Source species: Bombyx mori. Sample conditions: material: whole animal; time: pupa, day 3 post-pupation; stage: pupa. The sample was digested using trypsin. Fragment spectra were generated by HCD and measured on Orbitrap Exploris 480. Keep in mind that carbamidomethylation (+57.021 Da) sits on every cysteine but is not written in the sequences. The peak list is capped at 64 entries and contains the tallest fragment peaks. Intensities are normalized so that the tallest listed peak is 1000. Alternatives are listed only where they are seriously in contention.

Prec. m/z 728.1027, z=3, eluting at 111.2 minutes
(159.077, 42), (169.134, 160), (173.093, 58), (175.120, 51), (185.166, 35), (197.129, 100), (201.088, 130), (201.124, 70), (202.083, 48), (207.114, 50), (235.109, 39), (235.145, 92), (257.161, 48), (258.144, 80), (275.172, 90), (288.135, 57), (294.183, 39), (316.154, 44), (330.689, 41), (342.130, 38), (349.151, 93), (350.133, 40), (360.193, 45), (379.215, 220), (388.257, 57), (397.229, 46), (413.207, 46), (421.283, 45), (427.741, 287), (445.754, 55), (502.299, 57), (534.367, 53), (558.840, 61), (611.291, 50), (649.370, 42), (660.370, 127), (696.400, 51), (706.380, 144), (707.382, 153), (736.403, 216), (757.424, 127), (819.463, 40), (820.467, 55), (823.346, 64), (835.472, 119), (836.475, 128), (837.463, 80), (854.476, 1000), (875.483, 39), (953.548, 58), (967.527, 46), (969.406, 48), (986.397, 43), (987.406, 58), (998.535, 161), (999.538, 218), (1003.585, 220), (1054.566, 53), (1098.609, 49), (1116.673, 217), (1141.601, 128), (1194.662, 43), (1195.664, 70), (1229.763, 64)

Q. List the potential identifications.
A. IKPEDIPPLLLVPPPSLSTR
Chance of being right: 99%

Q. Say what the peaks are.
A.
854.48	y8
427.74	y8^2+
379.22	y7^2+
1003.59	b9
1116.67	b10
169.13	internal-VP-CO
836.48	y8-H2O
660.37	y6
757.42	y7
197.13	internal-VP
201.12	internal-SL
1229.76	b11
558.84	b10^2+
953.55	y9
502.30	b9^2+
445.75	b8^2+
534.37	internal-PPLLL
175.12	y1
696.40	b6
397.23	b7^2+
421.28	internal-IPPL
330.69	y6^2+
294.18	internal-VPP
342.13	internal-PED

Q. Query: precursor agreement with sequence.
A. The theoretical m/z is 728.0997, which gives an error of +4.1 ppm.

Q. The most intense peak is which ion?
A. The peak at m/z 854.476 comes from y8, that is, the last 8 residues (PPPSLSTR), charge 1+.